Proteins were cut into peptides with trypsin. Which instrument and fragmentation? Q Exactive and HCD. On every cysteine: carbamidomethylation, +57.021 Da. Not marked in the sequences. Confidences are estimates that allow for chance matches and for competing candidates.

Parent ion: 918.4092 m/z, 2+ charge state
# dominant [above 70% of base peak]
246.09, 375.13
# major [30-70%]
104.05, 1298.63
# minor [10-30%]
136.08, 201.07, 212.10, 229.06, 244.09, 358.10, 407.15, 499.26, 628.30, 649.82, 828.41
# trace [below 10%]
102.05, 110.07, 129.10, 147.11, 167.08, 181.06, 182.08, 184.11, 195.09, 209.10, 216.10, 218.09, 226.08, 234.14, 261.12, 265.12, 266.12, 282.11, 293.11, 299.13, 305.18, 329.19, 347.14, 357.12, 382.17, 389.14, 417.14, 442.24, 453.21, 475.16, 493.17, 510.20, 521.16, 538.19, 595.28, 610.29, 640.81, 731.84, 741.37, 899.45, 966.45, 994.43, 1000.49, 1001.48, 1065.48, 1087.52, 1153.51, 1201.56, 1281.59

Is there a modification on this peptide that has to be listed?
Negative.

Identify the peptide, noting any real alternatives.
MNEYPNSTASIEGHASK
Assignment confidence: 0.99
Lower-ranked matches: none

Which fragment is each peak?
102.05 -> imm E, 104.05 -> imm M, 110.07 -> imm H, 129.10 -> y(1)-H2O, 136.08 -> imm Y, 147.11 -> y(1), 184.11 -> PN-CO internal, 195.09 -> GH internal, 209.10 -> HA internal, 212.10 -> PN internal, 216.10 -> NE-CO internal, 218.09 -> a(2), 226.08 -> NE-H2O internal, 229.06 -> b(2)-NH3, 234.14 -> y(2), 244.09 -> NE internal, 246.09 -> b(2), 261.12 -> YP internal, 265.12 -> EY-CO internal, 266.12 -> GHA internal, 293.11 -> EY internal, 299.13 -> PNS internal, 305.18 -> y(3), 347.14 -> a(3), 357.12 -> b(3)-H2O, 358.10 -> b(3)-NH3, 375.13 -> b(3), 389.14 -> NEY-H2O internal, 407.15 -> NEY internal, 442.24 -> y(4), 499.26 -> y(5), 510.20 -> a(4), 521.16 -> b(4)-NH3, 538.19 -> b(4), 610.29 -> y(6)-H2O, 628.30 -> y(6), 640.81 -> y(13)-H2O++, 649.82 -> y(13)++, 741.37 -> y(7), 828.41 -> y(8), 899.45 -> y(9), 1000.49 -> y(10), 1087.52 -> y(11), 1201.56 -> y(12), 1281.59 -> y(13)-NH3, 1298.63 -> y(13)

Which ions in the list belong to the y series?
y1, y2, y3, y4, y5, y6, y7, y8, y9, y10, y11, y12 and y13.

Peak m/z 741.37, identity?
The peak at m/z 741.37 comes from y(7), that is, the last 7 residues (IEGHASK), charge 1+.

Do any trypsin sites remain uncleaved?
There are none.

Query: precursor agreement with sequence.
The deviation from the calculated m/z of 918.4151 is -6.4 ppm.